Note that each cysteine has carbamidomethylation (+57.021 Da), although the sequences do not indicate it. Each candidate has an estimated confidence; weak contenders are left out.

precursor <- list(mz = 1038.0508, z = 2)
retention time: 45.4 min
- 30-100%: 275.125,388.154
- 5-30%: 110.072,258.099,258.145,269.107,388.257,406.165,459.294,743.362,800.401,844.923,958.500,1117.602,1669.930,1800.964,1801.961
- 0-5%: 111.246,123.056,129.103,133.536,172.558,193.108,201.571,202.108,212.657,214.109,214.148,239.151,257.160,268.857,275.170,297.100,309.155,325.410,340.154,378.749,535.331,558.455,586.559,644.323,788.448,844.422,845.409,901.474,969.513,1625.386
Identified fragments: 275.170 [y2 +QK] | 388.257 [y3 +L] | 459.294 [y4 +A] | 788.448 [y7 +ESL] | 1117.602 [y10 +SIE] | 1669.930 [y15] | 969.513 [y17(2+) +HM] | 275.125 [b2 +HH] | 406.165 [b3 +M] | 845.409 [b7] | 958.500 [b8 +L] | 644.323 [b11(2+) +SIE] | 844.422 [b15(2+)] | 1800.964 [b16 +L] | 129.103 [y1-18] | 257.160 [y2-18] | 258.145 [y2-17] | 388.154 [b3-18] | 743.362 [b13-18(2+)] | 800.401 [b14-17(2+)] | 269.107 [int HM] | 110.072 [H immonium] | 844.923 [b15(2+) M+1] | 1801.961 [b16 M+1]
Putative peptide: HHMPTQLLSIEESLALQK, probability 0.99
Modifications: none
Formula: C91H151N25O28S
Theoretical neutral mass: 2074.0881 Da
Mass error: -0.5 ppm
Precursor neutral mass: 2074.087 Da
Order not shown by the fragments: P4-L7, S9-E11, E12-L14, Q17-K18

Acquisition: The material is from Homo sapiens. Ions fragmented via HCD.